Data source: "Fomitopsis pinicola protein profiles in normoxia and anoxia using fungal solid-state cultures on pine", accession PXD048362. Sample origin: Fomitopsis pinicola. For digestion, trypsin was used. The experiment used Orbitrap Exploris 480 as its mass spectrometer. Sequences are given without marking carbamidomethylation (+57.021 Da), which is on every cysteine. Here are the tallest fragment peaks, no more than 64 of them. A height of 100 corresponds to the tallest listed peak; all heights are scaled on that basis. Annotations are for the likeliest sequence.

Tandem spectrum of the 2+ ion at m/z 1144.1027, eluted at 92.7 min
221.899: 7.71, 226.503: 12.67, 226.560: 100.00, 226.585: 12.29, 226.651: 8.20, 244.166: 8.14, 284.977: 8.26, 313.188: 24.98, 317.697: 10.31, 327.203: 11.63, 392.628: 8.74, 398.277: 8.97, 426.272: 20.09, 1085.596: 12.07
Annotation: y2+ = 244.17, b3+ = 313.19, internal VNL = 327.20, a4+ = 398.28, b4+ = 426.27, y9+ = 1085.60
Top hit: VVNLVEGENFTPEFLQINPK, about even, 60%
Observed mass: 2286.191 Da